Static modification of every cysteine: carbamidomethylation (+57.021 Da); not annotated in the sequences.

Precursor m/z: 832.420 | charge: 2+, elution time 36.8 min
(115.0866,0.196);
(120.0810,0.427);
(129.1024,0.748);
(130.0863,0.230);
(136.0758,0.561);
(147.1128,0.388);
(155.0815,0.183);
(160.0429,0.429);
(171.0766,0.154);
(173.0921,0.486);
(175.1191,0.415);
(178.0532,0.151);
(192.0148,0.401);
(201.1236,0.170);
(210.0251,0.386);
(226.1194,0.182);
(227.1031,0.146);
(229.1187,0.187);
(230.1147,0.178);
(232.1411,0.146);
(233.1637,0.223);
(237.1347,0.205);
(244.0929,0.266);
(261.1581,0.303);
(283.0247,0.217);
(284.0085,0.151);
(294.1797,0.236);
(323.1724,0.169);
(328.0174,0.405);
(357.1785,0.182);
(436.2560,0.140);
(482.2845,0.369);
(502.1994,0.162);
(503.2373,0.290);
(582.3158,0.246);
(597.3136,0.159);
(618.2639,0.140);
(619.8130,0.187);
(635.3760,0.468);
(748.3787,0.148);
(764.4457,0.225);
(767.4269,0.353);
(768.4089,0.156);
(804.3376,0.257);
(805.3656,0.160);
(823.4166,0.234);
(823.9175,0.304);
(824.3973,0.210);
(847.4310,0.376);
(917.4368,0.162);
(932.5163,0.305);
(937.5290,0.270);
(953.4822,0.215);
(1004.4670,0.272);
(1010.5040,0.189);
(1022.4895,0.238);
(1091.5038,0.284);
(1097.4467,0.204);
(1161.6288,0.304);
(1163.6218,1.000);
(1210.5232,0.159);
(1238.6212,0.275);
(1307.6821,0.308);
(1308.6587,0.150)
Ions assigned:
- y1, 175.1191
- y2, 232.1411
- b2, 244.0929
- b3, 357.1785
- y4, 482.2845
- y11^2, 582.3158
- y5, 597.3136
- y7, 767.4269
- y15^2, 768.4089
- precursor-18^2, 823.4166
- precursor-17^2, 823.9175
- y9, 937.5290
- y11, 1163.6218
- y13, 1307.6821
Candidates, best first:
1. QDLGSPEGIAVDHLGR (0.99)
Modified residues: none | Matched intensity: 25% | Bond coverage: 10 of 15 | Species: Homo sapiens

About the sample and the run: Species of origin: Homo sapiens. The sample: material: dermis (de-epithelialized skin); extract: 0.5 M sodium chloride (loosely bound ECM fraction). The proteins had been digested by trypsin. MS instrument: Q Exactive.